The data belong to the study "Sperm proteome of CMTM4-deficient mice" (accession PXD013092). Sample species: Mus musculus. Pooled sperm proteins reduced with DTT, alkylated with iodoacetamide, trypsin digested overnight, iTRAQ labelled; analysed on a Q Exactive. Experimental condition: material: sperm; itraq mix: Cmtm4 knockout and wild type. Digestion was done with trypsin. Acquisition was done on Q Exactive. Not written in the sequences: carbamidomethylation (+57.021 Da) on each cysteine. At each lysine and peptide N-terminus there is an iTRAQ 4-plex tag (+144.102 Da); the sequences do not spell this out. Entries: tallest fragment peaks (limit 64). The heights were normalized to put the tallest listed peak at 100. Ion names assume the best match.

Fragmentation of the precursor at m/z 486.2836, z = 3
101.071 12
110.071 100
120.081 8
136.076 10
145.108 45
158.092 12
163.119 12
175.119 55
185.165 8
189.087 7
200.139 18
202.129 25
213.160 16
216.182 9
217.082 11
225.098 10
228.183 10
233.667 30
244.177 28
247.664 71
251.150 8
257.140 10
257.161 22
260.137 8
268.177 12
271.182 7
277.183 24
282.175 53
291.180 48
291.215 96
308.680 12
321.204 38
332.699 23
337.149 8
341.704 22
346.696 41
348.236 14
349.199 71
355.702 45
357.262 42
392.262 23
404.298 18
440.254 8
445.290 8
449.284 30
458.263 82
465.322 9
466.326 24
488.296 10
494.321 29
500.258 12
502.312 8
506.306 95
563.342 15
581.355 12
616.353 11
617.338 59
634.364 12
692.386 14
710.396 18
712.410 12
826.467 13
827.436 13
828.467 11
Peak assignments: {"291.215": "y1", "392.262": "y2", "449.284": "y3", "506.306": "y4", "634.364": "y5", "244.177": "b1", "357.262": "b2", "494.321": "b3", "247.664": "b3++", "581.355": "b4", "291.180": "b4++", "710.396": "b5", "355.702": "b5++", "488.296": "y4-H2O", "616.353": "y5-H2O", "617.338": "y5-NH3", "308.680": "y5-H2O++", "563.342": "b4-H2O", "282.175": "b4-H2O++", "692.386": "b5-H2O", "346.696": "b5-H2O++", "216.182": "a1", "466.326": "a3", "189.087": "SE-CO internal", "217.082": "SE internal", "225.098": "HS internal", "251.150": "IH internal", "101.071": "immonium Q", "110.071": "immonium H", "145.108": "whole tag"}
Peptide call: VIHSELQGGTK
Estimated confidence: near certain
Calculated mass: 1455.8289 Da; Cleavages seen: 10 of 10; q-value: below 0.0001; Source protein: CD109 antigen (Cd109, Q8R422); Location: 1035-1045; Precursor neutral mass: 1455.829 Da; Residues the ladder does not order: none